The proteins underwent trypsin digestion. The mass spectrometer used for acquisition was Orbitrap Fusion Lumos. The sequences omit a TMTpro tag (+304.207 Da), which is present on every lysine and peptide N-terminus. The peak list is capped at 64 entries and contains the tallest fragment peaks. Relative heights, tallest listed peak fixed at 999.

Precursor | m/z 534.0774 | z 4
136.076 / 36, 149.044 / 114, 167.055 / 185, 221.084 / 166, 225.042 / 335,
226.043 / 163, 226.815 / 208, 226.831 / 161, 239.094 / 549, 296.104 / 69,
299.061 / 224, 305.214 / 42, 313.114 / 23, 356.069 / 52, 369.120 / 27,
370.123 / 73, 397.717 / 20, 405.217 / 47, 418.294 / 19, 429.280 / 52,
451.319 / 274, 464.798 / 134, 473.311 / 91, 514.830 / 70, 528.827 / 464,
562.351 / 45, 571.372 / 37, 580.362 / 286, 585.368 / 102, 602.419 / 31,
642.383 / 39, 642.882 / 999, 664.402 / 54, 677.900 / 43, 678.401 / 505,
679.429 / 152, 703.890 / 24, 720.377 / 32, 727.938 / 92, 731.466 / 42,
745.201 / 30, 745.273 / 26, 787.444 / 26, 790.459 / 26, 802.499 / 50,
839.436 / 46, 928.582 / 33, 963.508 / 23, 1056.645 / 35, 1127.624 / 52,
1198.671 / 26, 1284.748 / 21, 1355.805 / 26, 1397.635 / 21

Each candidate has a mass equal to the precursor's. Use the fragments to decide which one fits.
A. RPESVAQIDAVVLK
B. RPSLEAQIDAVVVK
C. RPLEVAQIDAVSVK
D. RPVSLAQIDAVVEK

Answer: D

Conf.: confident
What each peak is: 305.21: tag ion, 429.28: b5++, 451.32: y1, 464.80: b6++, 528.83: b7++, 562.35: y2-H2O, 580.36: y2, 585.37: b8++, 642.88: b9++, 678.40: b10++, 679.43: y3, 727.94: b11++, 928.58: b6, 1056.65: b7, 1284.75: b9, 1355.81: b10